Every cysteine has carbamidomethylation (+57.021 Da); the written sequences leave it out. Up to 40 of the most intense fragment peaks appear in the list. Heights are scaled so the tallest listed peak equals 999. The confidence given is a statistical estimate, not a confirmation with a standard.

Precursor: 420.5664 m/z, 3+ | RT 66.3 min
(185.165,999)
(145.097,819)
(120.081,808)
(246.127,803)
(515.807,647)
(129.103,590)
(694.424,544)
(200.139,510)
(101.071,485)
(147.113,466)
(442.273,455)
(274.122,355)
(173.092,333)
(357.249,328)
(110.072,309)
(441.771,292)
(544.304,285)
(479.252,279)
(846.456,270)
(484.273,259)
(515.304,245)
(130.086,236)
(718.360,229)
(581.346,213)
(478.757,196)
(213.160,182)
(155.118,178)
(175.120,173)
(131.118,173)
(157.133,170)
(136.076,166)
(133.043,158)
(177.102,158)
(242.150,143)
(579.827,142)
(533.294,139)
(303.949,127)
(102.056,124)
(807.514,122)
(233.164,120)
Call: TALQKLEEAEK, confident, 99%
Monoisotopic mass: 1258.6769 Da
Precursor error: +0.4 ppm
Share of listed intensity explained: 34%
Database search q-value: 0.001
Observed mass: 1258.677 Da
Labelled peaks:
(185.165,999) <?>
(145.097,819) <a2>
(120.081,808) <?>
(246.127,803) <?>
(515.807,647) <?>
(129.103,590) <y1-H2O>
(694.424,544) <?>
(200.139,510) <?>
(101.071,485) <Q immonium>
(147.113,466) <y1>
(442.273,455) <?>
(274.122,355) <?>
(173.092,333) <b2>
(357.249,328) <?>
(110.072,309) <?>
(441.771,292) <?>
(544.304,285) <y9^2+>
(479.252,279) <y8-NH3^2+>
(846.456,270) <y7>
(484.273,259) <?>
(515.304,245) <?>
(130.086,236) <y1-NH3>
(718.360,229) <y6>
(581.346,213) <?>
(478.757,196) <y8-H2O^2+>
(213.160,182) <?>
(155.118,178) <?>
(175.120,173) <?>
(131.118,173) <?>
(157.133,170) <?>
(136.076,166) <?>
(133.043,158) <?>
(177.102,158) <?>
(242.150,143) <?>
(579.827,142) <y10^2+>
(533.294,139) <?>
(303.949,127) <?>
(102.056,124) <E immonium>
(807.514,122) <?>
(233.164,120) <?>

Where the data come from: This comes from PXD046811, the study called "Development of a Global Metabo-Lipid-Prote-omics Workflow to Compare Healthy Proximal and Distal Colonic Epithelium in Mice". Sampled organism(s): Mus musculus. Cleavage enzyme: trypsin. Run on Q Exactive HF-X, fragmented with HCD.